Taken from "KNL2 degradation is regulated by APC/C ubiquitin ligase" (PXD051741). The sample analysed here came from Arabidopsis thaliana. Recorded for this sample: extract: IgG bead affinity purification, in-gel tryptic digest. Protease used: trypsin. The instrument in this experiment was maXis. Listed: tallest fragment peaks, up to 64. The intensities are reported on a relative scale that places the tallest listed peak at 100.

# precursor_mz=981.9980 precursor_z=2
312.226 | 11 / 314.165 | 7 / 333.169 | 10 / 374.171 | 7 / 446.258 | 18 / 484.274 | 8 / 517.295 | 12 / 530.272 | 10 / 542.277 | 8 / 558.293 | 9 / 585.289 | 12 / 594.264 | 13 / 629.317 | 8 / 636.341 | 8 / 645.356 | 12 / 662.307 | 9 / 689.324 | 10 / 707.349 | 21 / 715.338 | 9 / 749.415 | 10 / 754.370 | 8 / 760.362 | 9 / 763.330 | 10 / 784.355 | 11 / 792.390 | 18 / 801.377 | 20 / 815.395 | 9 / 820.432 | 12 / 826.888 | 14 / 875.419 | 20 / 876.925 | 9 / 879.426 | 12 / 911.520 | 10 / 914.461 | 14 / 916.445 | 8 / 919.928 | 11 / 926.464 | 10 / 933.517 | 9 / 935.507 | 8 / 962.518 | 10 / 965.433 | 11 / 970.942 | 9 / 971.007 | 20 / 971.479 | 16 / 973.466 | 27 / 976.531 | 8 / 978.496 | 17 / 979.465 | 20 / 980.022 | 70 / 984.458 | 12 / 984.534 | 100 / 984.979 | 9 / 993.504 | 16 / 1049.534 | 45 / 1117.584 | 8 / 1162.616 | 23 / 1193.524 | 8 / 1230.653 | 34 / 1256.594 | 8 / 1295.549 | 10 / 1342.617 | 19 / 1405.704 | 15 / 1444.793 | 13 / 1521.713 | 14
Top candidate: LVVMDNELGSLM(ox)QALEGK
Confidence in the match: 0.99
Calculated mass: 1961.9802 Da | Precursor error: +0.6 ppm | Matched intensity: 28% | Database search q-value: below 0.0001 | Residues the ladder does not order: L1-V3, M4-D5, N6-E7, S10-L11, E16-K18
Annotation:
- 333.169: y3
- 446.258: y4
- 517.295: y5
- 645.356: y6
- 792.390: y7
- 1049.534: y10
- 1162.616: y11
- 1405.704: y13
- 312.226: b3
- 558.293: b5
- 801.377: b7
- 914.461: b8
- 971.479: b9
- 916.445: y17-H2O^2
- 784.355: b7-NH3
- 973.466: precursor-NH3^2